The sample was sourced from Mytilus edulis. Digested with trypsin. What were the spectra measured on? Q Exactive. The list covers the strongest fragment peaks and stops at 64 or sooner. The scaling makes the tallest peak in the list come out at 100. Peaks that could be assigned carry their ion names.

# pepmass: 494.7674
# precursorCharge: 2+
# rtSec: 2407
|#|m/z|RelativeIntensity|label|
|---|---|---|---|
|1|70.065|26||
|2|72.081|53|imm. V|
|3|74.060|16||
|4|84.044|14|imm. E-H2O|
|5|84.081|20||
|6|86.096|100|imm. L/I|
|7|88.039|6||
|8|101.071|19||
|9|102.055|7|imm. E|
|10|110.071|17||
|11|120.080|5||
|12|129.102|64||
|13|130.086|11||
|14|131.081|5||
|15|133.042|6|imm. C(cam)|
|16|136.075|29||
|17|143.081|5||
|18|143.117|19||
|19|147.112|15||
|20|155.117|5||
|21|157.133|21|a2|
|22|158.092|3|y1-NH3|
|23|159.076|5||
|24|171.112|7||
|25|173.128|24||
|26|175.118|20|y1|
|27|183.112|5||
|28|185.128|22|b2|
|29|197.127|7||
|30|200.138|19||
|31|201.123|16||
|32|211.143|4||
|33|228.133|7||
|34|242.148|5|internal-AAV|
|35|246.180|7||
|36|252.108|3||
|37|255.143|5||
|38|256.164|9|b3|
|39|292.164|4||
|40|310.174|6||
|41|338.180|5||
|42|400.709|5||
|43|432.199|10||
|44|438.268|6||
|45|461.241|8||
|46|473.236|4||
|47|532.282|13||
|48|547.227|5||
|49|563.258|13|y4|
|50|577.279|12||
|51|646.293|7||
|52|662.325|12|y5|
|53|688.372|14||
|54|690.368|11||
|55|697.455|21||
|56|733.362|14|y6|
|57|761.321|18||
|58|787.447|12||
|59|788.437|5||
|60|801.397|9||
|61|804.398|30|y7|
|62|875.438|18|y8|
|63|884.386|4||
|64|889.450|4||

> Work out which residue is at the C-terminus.
Arginine [R].

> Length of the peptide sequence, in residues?
It contains 9 residues.

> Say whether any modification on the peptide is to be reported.
Yes, it bears carbamidomethylation on C6.

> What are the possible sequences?
IAAAVC[Carbamidomethyl]VER (confidence 0.99)